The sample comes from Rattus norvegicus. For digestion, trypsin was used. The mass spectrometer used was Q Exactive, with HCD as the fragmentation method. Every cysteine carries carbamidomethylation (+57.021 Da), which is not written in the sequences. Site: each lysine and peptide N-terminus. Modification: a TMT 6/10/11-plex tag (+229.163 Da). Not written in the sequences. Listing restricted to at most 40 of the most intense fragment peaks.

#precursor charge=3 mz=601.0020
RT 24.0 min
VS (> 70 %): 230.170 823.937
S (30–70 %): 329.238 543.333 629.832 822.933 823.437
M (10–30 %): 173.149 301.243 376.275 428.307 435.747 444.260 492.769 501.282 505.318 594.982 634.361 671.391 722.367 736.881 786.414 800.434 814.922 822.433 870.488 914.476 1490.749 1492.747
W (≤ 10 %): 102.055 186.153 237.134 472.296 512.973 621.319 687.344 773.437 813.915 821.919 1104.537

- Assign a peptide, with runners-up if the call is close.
  VVDQENPREEK
Assignment confidence: 99%

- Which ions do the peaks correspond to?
  102.06 imm(E) | 230.17 whole tag | 301.24 a1 | 329.24 b1 | 376.28 y1 | 428.31 b2 | 435.75 y5-NH3^2 | 444.26 y5^2 | 492.77 y6-NH3^2 | 501.28 y6^2 | 505.32 y2 | 543.33 b3 | 621.32 y8-NH3^2 | 629.83 y8^2 | 634.36 y3 | 671.39 b4 | 687.34 y9^2 | 736.88 y10^2 | 773.44 y4-NH3 | 800.43 b5 | 870.49 y5-NH3 | 914.48 b6

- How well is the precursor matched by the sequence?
  m/z (calc) = 601.0001; error = +3.2 ppm.

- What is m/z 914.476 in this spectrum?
  The peak at m/z 914.476 belongs to b6, i.e. the first 6 residues (VVDQEN), charge 1+.

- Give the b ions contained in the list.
  b1, b2, b3, b4, b5 and b6.